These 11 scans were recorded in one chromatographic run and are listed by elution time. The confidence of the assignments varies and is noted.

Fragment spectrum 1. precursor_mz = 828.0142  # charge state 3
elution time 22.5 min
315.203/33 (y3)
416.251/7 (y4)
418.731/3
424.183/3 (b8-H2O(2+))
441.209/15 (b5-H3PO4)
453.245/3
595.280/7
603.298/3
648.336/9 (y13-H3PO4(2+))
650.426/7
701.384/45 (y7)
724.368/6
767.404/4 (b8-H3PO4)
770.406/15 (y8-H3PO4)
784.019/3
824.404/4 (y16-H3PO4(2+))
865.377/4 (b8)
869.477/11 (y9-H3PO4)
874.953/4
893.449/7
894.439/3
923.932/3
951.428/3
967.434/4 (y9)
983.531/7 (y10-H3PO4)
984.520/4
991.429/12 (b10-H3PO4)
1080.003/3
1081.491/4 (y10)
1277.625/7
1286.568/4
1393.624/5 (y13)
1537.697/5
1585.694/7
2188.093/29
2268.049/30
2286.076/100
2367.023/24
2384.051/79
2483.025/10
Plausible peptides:
1) KGEGS(ph)PTKGS(ph)PTNNVS(ph)PTSTPAK (0.85)
2) other (0.15)

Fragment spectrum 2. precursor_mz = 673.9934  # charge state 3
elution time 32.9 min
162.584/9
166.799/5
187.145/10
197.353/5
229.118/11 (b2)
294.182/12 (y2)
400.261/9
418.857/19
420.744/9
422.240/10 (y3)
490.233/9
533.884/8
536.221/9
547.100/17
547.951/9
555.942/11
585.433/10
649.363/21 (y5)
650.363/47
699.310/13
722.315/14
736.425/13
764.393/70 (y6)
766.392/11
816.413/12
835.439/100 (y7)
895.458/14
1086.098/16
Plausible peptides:
1) VEKPQGSGDDTAAN(deam)NIQFK (0.80)
2) VEKPQGSGDDTAANN(deam)IQFK (0.05)
Same sequence; the site is what is uncertain.

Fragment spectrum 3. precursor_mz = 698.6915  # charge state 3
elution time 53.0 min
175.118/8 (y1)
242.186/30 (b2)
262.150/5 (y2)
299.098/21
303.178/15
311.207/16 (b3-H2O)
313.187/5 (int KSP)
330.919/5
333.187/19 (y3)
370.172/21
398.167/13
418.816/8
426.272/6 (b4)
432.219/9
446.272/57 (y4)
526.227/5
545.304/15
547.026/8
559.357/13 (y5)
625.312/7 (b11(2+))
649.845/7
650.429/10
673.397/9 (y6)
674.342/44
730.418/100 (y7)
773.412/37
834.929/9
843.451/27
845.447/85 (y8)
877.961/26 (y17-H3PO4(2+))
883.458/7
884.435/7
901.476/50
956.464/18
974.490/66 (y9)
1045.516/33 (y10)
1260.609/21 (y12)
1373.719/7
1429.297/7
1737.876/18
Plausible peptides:
1) LKSPS(ph)KLNTAEN(deam)GNILASR (0.90)

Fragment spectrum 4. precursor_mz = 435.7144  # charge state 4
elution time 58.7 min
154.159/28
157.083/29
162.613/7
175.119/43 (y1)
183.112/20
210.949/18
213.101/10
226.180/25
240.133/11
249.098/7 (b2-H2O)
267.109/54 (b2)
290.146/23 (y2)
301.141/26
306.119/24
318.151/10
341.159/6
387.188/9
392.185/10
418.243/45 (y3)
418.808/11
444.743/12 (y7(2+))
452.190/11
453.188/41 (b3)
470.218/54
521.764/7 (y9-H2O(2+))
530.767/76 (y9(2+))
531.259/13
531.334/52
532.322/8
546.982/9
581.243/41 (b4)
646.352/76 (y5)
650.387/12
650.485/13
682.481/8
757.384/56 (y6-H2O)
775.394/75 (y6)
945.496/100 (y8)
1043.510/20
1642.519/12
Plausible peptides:
1) HEWQVN(deam)GLEDIKDR (0.90)

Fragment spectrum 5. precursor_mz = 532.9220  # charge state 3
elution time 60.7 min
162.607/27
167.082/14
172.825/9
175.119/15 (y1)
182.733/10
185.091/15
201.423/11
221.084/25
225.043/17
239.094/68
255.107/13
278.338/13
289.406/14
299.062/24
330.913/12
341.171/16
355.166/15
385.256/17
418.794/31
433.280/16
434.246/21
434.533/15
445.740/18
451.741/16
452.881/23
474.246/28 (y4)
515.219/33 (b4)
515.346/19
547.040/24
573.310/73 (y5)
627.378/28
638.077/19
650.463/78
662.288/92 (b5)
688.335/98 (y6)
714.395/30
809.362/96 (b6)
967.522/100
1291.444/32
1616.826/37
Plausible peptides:
1) NREDFFVDVNGQR at M+1 (0.99)

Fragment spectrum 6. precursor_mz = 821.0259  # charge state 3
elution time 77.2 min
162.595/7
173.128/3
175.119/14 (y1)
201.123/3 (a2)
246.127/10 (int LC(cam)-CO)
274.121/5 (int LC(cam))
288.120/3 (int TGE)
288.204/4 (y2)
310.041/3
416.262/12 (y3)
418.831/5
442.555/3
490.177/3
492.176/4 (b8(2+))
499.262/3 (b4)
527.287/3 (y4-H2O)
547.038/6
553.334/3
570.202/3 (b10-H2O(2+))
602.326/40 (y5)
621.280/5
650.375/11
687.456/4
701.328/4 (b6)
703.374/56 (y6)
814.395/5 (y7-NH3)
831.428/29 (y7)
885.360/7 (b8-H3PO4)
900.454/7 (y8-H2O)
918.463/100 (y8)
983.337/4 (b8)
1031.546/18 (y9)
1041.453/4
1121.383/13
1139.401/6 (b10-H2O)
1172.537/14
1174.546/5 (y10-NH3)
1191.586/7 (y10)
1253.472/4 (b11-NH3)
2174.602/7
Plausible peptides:
1) DLNRSDS(ph)DSSLC(cam)ISQTGEQLR (0.85)
2) DLNRS(ph)DSDSSLC(cam)ISQTGEQLR (0.15)
Same sequence; the site is what is uncertain.

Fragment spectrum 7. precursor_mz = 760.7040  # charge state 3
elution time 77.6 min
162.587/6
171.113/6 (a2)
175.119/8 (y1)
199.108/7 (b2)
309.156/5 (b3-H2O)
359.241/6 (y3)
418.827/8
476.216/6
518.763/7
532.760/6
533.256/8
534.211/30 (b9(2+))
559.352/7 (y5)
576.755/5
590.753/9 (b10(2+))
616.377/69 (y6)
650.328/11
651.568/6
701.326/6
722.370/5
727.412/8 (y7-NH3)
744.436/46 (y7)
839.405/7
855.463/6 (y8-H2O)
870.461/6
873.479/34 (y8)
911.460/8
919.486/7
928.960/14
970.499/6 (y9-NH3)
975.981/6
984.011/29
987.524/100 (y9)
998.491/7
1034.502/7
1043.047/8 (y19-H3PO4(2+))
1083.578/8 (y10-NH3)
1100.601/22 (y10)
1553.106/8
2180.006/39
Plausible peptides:
1) PTQS(ph)SSRENLLNEQGSIALR (0.50)
2) PTQSS(ph)SRENLLNEQGSIALR (0.25)
3) PTQSSS(ph)RENLLNEQGSIALR (0.25)
Same sequence; the site is what is uncertain.

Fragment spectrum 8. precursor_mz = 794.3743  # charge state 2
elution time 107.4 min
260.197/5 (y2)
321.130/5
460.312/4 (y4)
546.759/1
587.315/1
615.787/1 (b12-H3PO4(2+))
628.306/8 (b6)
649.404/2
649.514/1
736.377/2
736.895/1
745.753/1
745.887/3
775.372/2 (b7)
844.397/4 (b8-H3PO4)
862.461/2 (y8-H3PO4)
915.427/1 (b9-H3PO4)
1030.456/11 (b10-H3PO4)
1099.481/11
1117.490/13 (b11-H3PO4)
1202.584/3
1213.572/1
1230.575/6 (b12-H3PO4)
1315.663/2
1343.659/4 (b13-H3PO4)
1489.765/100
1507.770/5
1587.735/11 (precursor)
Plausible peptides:
1) GGERLDFS(ph)ADSLLK (0.99)

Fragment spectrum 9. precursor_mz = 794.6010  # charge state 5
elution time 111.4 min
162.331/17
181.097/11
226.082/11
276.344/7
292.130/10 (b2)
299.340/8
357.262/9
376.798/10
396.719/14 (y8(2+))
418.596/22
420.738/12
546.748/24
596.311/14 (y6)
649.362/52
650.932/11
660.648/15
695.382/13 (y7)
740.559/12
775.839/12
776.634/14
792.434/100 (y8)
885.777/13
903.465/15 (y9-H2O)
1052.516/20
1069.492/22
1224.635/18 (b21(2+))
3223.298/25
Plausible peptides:
1) YQPFKPLHTGGIIILKDTS(ph)EEEEELVEPVSAHGPK at M+1 (0.30)
2) YQPFKPLHT(ph)GGIIILKDTSEEEEELVEPVSAHGPK at M+1 (0.15)
3) YQPFKPLHTGGIIILKDT(ph)SEEEEELVEPVSAHGPK at M+1 (0.15)
4) other (0.40)
Same sequence; the site is what is uncertain.

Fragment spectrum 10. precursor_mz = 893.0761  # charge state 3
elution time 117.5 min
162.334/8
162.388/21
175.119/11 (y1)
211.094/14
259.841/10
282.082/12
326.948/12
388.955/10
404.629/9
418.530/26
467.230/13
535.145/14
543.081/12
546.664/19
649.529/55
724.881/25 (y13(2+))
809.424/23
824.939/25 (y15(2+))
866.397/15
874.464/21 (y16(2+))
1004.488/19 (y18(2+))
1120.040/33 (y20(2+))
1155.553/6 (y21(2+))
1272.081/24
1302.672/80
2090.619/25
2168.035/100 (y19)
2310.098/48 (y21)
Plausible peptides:
1) AQS(ph)AAC(cam)MEVSLPVSSLTEGYPSRR at M+1 (0.90)

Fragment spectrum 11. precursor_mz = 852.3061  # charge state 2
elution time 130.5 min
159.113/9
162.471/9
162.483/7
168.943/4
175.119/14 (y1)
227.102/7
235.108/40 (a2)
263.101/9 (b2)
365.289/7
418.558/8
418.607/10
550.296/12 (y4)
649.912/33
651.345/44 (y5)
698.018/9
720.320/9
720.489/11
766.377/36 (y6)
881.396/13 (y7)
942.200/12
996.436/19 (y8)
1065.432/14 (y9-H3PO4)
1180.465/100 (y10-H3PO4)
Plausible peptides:
1) DFYDS(ph)DDDTFLDR (0.99)

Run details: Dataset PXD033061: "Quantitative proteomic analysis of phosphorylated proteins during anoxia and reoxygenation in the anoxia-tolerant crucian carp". The sample is from Carassius carassius. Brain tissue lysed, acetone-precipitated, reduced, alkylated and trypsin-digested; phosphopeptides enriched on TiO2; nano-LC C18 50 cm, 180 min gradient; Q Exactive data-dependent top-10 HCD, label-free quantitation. The sample: material: brain; extract: phosphopeptides (TiO2 enrichment). Proteins were digested with trypsin. Source instrument: Q Exactive.